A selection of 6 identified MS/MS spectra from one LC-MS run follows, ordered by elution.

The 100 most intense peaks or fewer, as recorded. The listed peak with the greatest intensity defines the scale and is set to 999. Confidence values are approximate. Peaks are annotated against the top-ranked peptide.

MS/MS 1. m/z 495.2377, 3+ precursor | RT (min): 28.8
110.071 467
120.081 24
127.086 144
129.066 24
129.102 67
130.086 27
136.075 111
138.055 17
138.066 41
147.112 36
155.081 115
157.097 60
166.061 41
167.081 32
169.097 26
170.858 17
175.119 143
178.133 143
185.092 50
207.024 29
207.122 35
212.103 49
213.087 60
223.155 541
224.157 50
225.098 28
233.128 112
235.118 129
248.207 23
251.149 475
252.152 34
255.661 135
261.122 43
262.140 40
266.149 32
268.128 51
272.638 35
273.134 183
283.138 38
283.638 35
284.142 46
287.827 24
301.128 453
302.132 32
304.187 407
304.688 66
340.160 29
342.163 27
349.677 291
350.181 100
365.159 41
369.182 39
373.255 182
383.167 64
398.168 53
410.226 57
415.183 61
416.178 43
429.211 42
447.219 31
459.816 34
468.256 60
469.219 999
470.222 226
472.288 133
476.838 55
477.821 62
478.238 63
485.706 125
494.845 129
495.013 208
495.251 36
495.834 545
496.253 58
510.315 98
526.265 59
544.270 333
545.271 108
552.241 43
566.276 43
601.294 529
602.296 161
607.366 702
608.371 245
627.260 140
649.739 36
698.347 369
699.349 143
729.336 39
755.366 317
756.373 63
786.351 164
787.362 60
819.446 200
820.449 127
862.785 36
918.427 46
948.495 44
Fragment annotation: 469.219 = b4 | 601.294 = y6 | 110.071 = immonium H | 301.128 = b2 | 698.347 = y7 | 544.270 = y5 | 755.366 = y8 | 349.677 = y7(2+) | 470.222 = b4 isotope | 273.134 = a2 | 786.351 = b7 | 602.296 = y6 isotope | 127.086 = internal GP-CO | 699.349 = y7 isotope | 155.081 = internal GP | 233.128 = internal YP-CO | 136.075 = immonium Y | 545.271 = y5 isotope | 350.181 = y7(2+) isotope | 129.102 = y1-H2O | 756.373 = y8 isotope | 526.265 = y5-H2O | 398.168 = internal PGQD | 212.103 = internal GPG | 918.427 = y9 | 566.276 = b5 | 261.122 = internal YP | 552.241 = internal PGPGQD | 429.211 = y4-H2O | 262.140 = y2 | 729.336 = b6 | 369.182 = y8-H2O(2+) | 283.138 = internal PGQ | 147.112 = y1 | 272.638 = y5(2+) | 302.132 = b2 isotope | 266.149 = internal PAP | 447.219 = y4 | 340.160 = internal GPGQ | 130.086 = y1-NH3 | 169.097 = internal PA
Call: HYPAPYGPGPGQDK
Conf.: 0.99
Competing matches: nothing close
Mass error: +1.4 ppm; Intensity explained: 49%; From protein: Homeobox protein Hox-B6 (HOXB6, P17509)

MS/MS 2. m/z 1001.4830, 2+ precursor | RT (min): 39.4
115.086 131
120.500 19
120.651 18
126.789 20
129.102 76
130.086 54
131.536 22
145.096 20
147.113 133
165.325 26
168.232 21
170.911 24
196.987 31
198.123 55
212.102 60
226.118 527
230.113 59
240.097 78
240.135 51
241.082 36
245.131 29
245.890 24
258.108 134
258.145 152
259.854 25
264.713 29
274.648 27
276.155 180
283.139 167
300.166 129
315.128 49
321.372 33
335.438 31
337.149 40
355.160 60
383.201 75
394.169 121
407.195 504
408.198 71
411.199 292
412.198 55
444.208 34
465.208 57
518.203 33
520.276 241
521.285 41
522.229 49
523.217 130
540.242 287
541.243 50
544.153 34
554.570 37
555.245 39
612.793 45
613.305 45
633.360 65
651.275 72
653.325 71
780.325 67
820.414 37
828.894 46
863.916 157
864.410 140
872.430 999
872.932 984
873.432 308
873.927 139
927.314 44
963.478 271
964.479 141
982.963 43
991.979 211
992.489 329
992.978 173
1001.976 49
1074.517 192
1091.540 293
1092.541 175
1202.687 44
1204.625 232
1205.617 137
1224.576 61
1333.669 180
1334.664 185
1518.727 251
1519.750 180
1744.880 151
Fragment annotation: 872.430 = y15(2+) | 872.932 = y15(2+) isotope | 226.118 = internal PQ | 407.195 = y3 | 992.489 = p-H2O(2+) isotope | 873.432 = y15(2+) 2nd isotope | 1091.540 = y9 | 411.199 = internal PQGQ | 540.242 = b5 | 963.478 = y8 | 1518.727 = y13 | 520.276 = y4 | 1204.625 = y10 | 991.979 = p-H2O(2+) | 1074.517 = y9-NH3 | 1334.664 = y11 isotope | 276.155 = y2 | 1333.669 = y11 | 1092.541 = y9 isotope | 283.139 = internal PQG | 863.916 = y15-NH3(2+) | 258.145 = y2-H2O | 964.479 = y8 isotope | 864.410 = y15-NH3(2+) isotope | 873.927 = y15(2+) 3rd isotope | 258.108 = b2 | 147.113 = y1 | 523.217 = b5-NH3 | 240.097 = b2-H2O | 129.102 = y1-H2O | 651.275 = b6-NH3 | 653.325 = internal PQGQEI | 408.198 = y3 isotope | 780.325 = b7-NH3 | 633.360 = y5 | 355.160 = b3 | 230.113 = a2 | 465.208 = b4-H2O | 198.123 = internal PQ-CO | 130.086 = y1-NH3 | 541.243 = b5 isotope | 522.229 = b5-H2O | 315.128 = internal GQE | 337.149 = b3-H2O | 241.082 = b2-NH3 | 444.208 = internal SENL | 245.131 = internal IM
Call: QEPQGQEIQSENLIMEK picked at isotope +1
Conf.: 0.90
Competing matches: nothing close
Intensity explained: 80%; From protein: Angiomotin (AMOT, Q4VCS5)

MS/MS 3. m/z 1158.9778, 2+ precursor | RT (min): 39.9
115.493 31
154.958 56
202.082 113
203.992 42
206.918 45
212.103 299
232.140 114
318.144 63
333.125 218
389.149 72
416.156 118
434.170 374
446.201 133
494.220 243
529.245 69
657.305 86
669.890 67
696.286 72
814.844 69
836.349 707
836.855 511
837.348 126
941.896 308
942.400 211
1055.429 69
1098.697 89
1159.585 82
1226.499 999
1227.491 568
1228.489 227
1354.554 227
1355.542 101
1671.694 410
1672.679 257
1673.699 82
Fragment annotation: 1226.499 = y11 | 836.349 = y15(2+) | 836.855 = y15(2+) isotope | 1671.694 = y15 | 434.170 = b4 | 941.896 = y17(2+) | 212.103 = internal PN | 494.220 = y4 | 1354.554 = y12 | 333.125 = b3 | 942.400 = y17(2+) isotope | 446.201 = internal PGYQ | 416.156 = b4-H2O | 232.140 = y2 | 202.082 = b2 | 696.286 = y6 | 318.144 = internal PGY
Call: NSMTPNPGYQPSMNTSDMMGR picked at isotope +1
Conf.: 0.90
Competing matches: nothing close
Intensity explained: 71%; From protein: AT-rich interactive domain-containing protein 1A (ARID1A, O14497)

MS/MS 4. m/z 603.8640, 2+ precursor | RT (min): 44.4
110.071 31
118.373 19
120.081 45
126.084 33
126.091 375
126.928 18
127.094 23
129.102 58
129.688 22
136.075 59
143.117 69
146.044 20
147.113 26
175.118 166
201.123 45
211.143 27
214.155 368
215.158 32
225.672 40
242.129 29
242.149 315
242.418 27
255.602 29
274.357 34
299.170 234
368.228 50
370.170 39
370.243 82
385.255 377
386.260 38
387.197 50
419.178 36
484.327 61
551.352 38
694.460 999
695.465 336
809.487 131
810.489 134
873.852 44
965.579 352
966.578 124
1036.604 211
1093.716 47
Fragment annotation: 694.460 = y6 | 385.255 = y3 | 214.155 = a2 | 965.579 = y9 | 695.465 = y6 isotope | 242.149 = b2 | 299.170 = b3 | 1036.604 = y10 | 175.118 = y1 | 810.489 = y7 isotope | 809.487 = y7 | 966.578 = y9 isotope | 143.117 = a1 | 484.327 = y4 | 368.228 = y3-NH3 | 386.260 = y3 isotope | 215.158 = a2 isotope | 211.143 = internal PL
Call: [Acetyl]-KAGVDPLVPLR
Conf.: 0.95
Competing matches: K[Acetyl]AGVDPLVPLR 0.05
The fragments leave the site open.
Mass error: +0.2 ppm; Intensity explained: 76%; From protein: N-acetyl-D-glucosamine kinase (NAGK, Q9UJ70)

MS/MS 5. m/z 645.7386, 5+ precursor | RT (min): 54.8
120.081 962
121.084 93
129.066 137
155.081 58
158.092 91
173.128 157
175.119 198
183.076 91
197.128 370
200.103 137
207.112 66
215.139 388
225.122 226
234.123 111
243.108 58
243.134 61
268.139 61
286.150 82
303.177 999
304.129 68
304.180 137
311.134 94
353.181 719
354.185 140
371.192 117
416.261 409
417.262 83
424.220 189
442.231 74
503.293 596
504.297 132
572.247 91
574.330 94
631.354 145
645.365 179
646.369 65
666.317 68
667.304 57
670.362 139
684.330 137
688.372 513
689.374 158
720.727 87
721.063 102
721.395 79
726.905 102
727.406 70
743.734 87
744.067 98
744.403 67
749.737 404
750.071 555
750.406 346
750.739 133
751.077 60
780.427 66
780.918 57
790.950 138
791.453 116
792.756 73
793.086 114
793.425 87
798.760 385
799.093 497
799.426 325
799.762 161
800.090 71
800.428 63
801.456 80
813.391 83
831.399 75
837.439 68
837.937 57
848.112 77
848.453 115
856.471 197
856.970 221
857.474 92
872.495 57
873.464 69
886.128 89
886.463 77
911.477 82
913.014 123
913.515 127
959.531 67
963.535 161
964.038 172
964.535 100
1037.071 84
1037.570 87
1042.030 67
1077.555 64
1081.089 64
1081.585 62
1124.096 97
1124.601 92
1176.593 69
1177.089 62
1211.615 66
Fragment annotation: 303.177 = y3 | 120.081 = immonium F | 353.181 = b3-H2O | 503.293 = y5 | 750.071 = y22(3+) isotope | 688.372 = y8 | 799.093 = y23(3+) isotope | 416.261 = y4 | 749.737 = y22(3+) | 215.139 = a2 | 798.760 = y23(3+) | 750.406 = y22(3+) 2nd isotope | 799.426 = y23(3+) 2nd isotope | 225.122 = b2-H2O | 856.970 = y17(2+) isotope | 175.119 = y1 | 856.471 = y17(2+) | 424.220 = b4-H2O | 964.038 = y19(2+) isotope | 963.535 = y19(2+) | 799.762 = y23(3+) 3rd isotope | 689.374 = y8 isotope | 631.354 = y7 | 354.185 = b3-H2O isotope | 670.362 = y14(2+) | 790.950 = y16(2+) | 200.103 = internal QA | 304.180 = y3 isotope | 684.330 = b6 | 129.066 = internal GA | 750.739 = y22(3+) 3rd isotope | 504.297 = y5 isotope | 913.515 = y18(2+) isotope | 913.014 = y18(2+) | 371.192 = b3 | 791.453 = y16(2+) isotope | 721.063 = y21(3+) isotope | 726.905 = y15(2+) | 964.535 = y19(2+) 2nd isotope | 1124.096 = y22(2+) | 574.330 = y6 | 121.084 = immonium F isotope | 857.474 = y17(2+) 2nd isotope | 1124.601 = y22(2+) isotope | 158.092 = y1-NH3 | 1037.570 = y20(2+) isotope | 720.727 = y21(3+) | 1037.071 = y20(2+) | 417.262 = y4 isotope | 813.391 = b7-H2O | 286.150 = y3-NH3 | 801.456 = y9 | 721.395 = y21(3+) 2nd isotope | 831.399 = b7 | 442.231 = b4 | 727.406 = y15(2+) isotope | 666.317 = b6-H2O | 959.531 = y11 | 243.134 = b2 | 243.108 = internal QN | 872.495 = y10 | 667.304 = b6-NH3
Call: EIQAQNFFSSFTLMKLRHSSALGGASLGAR
Conf.: 0.99
Competing matches: nothing close
Mass error: +0.2 ppm; Intensity explained: 79%; From protein: N-acetyl-D-glucosamine kinase (NAGK, Q9UJ70)

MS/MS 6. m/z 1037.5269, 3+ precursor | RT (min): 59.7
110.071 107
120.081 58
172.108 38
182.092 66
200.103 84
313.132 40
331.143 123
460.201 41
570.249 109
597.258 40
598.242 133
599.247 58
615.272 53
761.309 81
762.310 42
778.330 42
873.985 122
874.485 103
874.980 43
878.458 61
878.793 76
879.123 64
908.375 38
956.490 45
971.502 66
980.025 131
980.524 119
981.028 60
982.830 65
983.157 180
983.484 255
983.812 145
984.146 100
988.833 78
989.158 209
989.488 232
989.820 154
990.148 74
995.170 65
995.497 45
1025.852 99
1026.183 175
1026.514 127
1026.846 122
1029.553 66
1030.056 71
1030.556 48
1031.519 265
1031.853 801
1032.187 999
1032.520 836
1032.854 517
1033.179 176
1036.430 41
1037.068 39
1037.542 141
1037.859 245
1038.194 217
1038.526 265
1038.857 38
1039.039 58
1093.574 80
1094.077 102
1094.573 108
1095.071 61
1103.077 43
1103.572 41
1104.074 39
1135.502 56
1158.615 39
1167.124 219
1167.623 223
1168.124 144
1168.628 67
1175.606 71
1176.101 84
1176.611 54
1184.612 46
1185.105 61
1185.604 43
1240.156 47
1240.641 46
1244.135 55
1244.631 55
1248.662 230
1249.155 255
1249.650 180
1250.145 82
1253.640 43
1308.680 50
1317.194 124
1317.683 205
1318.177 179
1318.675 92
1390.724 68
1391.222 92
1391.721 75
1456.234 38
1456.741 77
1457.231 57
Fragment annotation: 1032.187 = p-NH3(3+) isotope | 1032.520 = p-NH3(3+) 2nd isotope | 1031.853 = p-NH3(3+) | 1032.854 = p-NH3(3+) 3rd isotope | 1031.519 = p-H2O(3+) | 1249.155 = y20(2+) isotope | 1248.662 = y20(2+) | 1167.623 = y19(2+) isotope | 1167.124 = y19(2+) | 1249.650 = y20(2+) 2nd isotope | 1168.124 = y19(2+) 2nd isotope | 598.242 = b5-NH3 | 980.025 = y16(2+) | 1317.194 = y21(2+) | 331.143 = b3 | 873.985 = y14(2+) | 980.524 = y16(2+) isotope | 1094.573 = y18(2+) 2nd isotope | 110.071 = immonium H | 874.485 = y14(2+) isotope | 1094.077 = y18(2+) isotope | 1391.222 = y22(2+) isotope | 200.103 = b2 | 1250.145 = y20(2+) 3rd isotope | 761.309 = b6-NH3 | 1093.574 = y18(2+) | 1456.741 = y23(2+) isotope | 1391.721 = y22(2+) 2nd isotope | 1030.056 = y17(2+) isotope | 1390.724 = y22(2+) | 1168.628 = y19(2+) 3rd isotope | 1029.553 = y17(2+) | 182.092 = b2-H2O | 971.502 = y16-NH3(2+) | 1095.071 = y18(2+) 3rd isotope | 981.028 = y16(2+) 2nd isotope | 120.081 = immonium F | 599.247 = b5-NH3 isotope | 1457.231 = y23(2+) 2nd isotope | 1135.502 = b9-NH3 | 615.272 = b5 | 1308.680 = y21-NH3(2+) | 1030.556 = y17(2+) 2nd isotope | 1240.156 = y20-NH3(2+) | 956.490 = y7 | 874.980 = y14(2+) 2nd isotope | 778.330 = b6 | 762.310 = b6-NH3 isotope | 460.201 = b4-H2O | 597.258 = b5-H2O | 313.132 = b3-H2O | 1158.615 = y19-NH3(2+) | 908.375 = b7-NH3 | 1456.234 = y23(2+) | 172.108 = a2
Call: QAMFHYFQVPDRLGILTHLYRDFDK
Conf.: 0.99
Competing matches: nothing close
Mass error: -0.2 ppm; Intensity explained: 62%; From protein: N-acetyl-D-glucosamine kinase (NAGK, Q9UJ70)

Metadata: Sample source (organism): Homo sapiens. Digested with trypsin. MS/MS fragmentation: HCD.